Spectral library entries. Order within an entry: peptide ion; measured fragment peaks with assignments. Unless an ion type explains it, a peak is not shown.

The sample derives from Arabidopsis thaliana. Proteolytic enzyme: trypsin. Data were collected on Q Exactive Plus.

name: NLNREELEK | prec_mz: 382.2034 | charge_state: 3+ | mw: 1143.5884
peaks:
84.045=195 = E-H2O immonium
84.081=481 = K-NH3 immonium
86.097=999 = L/I immonium
87.056=208 = a1
102.056=241 = E immonium
112.087=64 = R-NH3 immonium
129.103=506 = y1-H2O
130.086=298 = y1-NH3
147.113=429 = y1
200.140=247 = a2
211.107=98 = b2-NH3
228.135=54 = b2
258.145=165 = y2-H2O
276.155=101 = y2
389.239=97 = y3
402.218=69 = y6++
450.232=68 = y7-H2O++
450.727=63 = y7-NH3++
459.239=292 = y7++
515.786=131 = y8++
529.240=149 = int(NREE)
$$$$
Estimated probability: 0.99

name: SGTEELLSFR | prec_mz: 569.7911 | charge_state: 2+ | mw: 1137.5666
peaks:
84.045=200 = E-H2O immonium
86.097=999 = L/I immonium
102.055=174 = E immonium
117.066=86 = a2
120.081=429 = F immonium
141.066=60 = int(GT-H2O)
145.061=154 = b2
159.076=90 = int(GT)
175.119=250 = y1
201.123=60 = int(LS)
203.103=169 = int(TE-CO)
213.087=173 = int(TE-H2O)
218.113=90 = a3
228.098=271 = b3-H2O
231.097=212 = int(TE)
246.108=201 = b3
259.092=68 = int(EE)
305.160=62 = y2-NH3
322.186=140 = y2
342.128=86 = int(TEE-H2O)
357.139=170 = b4-H2O
360.140=92 = int(TEE)
375.150=68 = b4
409.219=662 = y3
486.181=133 = b5-H2O
488.755=64 = y8-H2O++
522.303=823 = y4
599.265=61 = b6-H2O
635.387=752 = y5
746.416=82 = y6-H2O
764.429=892 = y6
875.459=71 = y7-H2O
893.471=519 = y7
$$$$
Estimated probability: 0.99

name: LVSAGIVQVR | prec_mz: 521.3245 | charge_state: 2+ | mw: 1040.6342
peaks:
72.081=517 = V immonium
84.045=117 = Q-NH3 immonium
86.097=999 = L/I immonium
101.071=73 = Q immonium
131.081=85 = int(SA-CO)
159.076=71 = int(SA)
175.119=142 = y1
185.165=869 = a2
213.159=323 = b2
216.098=37 = int(SAG)
228.134=44 = int(VQ)
258.143=59 = int(VSA)
282.180=39 = b3-H2O
300.190=66 = b3
329.181=54 = int(SAGI)
385.220=41 = y3-NH3
402.244=53 = y3
501.313=167 = y4
614.396=65 = y5
671.417=325 = y6
742.461=139 = y7
812.461=41 = y8-NH3
829.488=921 = y8
928.560=48 = y9
$$$$
Estimated probability: 0.99

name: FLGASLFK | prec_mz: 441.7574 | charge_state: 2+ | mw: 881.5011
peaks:
84.081=149 = K-NH3 immonium
86.097=999 = L/I immonium
120.081=901 = F immonium
129.065=12 = int(GA)
129.102=250 = y1-H2O
130.086=19 = y1-NH3
147.113=40 = y1
171.112=16 = int(LG)
173.127=16 = int(SL-CO)
183.112=12 = int(SL-H2O)
201.124=23 = int(SL)
216.097=24 = int(GAS)
233.164=412 = a2
261.159=70 = b2
276.169=22 = y2-H2O
294.181=108 = y2
318.181=13 = b3
329.183=39 = int(LGAS)
448.254=12 = a5
476.252=26 = b5
494.297=19 = y4
565.336=21 = y5
622.355=333 = y6
735.439=81 = y7
$$$$
Estimated probability: 0.99